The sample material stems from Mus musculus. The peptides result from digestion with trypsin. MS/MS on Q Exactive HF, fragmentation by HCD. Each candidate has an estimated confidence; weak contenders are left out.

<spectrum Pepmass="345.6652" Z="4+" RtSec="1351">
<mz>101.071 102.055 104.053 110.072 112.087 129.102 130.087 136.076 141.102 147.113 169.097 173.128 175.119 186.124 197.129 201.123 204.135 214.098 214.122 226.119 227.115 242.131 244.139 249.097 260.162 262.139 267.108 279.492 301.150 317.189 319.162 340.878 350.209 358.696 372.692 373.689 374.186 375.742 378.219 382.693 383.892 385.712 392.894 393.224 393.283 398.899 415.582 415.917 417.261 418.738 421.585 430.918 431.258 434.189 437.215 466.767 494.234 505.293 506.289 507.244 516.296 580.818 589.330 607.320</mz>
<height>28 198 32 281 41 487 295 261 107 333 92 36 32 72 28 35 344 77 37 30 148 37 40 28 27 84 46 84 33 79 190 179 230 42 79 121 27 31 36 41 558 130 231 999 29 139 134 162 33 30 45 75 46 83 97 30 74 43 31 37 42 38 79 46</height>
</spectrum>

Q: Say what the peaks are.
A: 147.113 (y1 +K), 262.139 (y2 +D), 244.139 (b2 +SR), 494.234 (b4 +YS), 607.320 (b5 +L), 372.692 (b6 2+ +H), 437.215 (b7 2+ +E), 129.102 (y1-H2O), 130.087 (y1-NH3), 227.115 (b2-NH3), 102.055 (immonium E), 104.053 (immonium M), 110.072 (immonium H), 112.087 (immonium R-NH3), 136.076 (immonium Y)

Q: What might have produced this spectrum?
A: SRYSLHENMDK
How sure: 99%
Other possibilities: n/a

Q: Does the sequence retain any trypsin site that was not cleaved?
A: Total missed: 1 (after R2).